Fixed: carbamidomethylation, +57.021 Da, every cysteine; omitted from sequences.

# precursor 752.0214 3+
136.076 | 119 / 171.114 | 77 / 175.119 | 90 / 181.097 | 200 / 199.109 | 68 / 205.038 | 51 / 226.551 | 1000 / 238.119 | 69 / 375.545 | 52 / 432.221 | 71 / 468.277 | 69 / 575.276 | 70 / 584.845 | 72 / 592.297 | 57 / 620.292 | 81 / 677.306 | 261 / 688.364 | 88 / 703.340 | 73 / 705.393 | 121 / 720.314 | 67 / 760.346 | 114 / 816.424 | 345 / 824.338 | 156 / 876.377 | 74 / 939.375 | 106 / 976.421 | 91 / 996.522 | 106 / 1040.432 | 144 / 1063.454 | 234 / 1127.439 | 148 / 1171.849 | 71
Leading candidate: IPSAVGYQPTLSTDM(ox)GGMQER (98%)
Modified residues: oxidation on M15
Chemical formula: C94H152N26O34S2
Error: +0.8 ppm
Explained intensity: 59%
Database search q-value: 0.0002
Matched peaks: 136.08 (immonium Y), 171.11 (AV internal), 175.12 (y1), 181.10 (PT-18 internal), 199.11 (PT internal), 432.22 (y3), 468.28 (b5), 620.29 (y5), 677.31 (y6), 688.36 (b7), 760.35 (y7-64), 816.42 (b8), 824.34 (y7), 939.38 (y8), 976.42 (y9-64), 996.52 (b10-18), 1040.43 (y9), 1063.45 (y10-64), 1127.44 (y10)

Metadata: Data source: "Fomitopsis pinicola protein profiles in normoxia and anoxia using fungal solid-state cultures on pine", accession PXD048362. The origin of the sample is Fomitopsis pinicola. The peptides come from proteins digested with trypsin. Acquisition was done on Orbitrap Exploris 480.